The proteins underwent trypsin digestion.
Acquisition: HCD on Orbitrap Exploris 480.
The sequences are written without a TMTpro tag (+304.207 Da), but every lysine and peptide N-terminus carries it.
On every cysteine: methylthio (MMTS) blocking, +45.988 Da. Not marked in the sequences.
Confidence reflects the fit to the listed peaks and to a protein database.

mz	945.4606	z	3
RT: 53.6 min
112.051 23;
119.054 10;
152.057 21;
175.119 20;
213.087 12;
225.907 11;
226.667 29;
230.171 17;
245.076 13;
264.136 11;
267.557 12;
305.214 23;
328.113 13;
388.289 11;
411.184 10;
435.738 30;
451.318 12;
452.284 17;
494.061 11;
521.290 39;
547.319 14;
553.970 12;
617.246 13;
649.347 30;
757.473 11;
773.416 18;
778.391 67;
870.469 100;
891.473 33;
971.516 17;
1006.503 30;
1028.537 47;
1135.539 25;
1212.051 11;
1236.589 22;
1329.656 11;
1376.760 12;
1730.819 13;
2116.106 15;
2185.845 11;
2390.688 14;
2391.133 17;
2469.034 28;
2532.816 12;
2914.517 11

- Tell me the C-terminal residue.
  Arginine, written R.

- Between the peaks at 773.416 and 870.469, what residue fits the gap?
  They sit 97.053 apart, and that matches proline (P) (residue mass 97.053).

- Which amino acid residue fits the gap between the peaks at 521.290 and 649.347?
  It works out to 128.057, which fits glutamine (Q) (residue mass 128.059).

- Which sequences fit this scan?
  - TDQELDETLNDEVGTPPESAITR [firm]

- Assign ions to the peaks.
  175.12	y1
245.08	internal-DE
305.21	cleaved tag
411.18	internal-PPES
435.74	y8^2
521.29	b2
547.32	y5
649.35	b3
773.42	y7
778.39	b4
870.47	y8
891.47	b5
971.52	y9
1006.50	b6
1028.54	y10
1135.54	b7
1236.59	b8

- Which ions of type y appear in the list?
  y1, y5, y7, y8, y9 and y10.

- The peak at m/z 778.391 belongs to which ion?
  m/z: 778.391 | Ion: b4 | Description: the first 4 residues (TDQE), charge 1+

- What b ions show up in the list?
  b2, b3, b4, b5, b6, b7 and b8.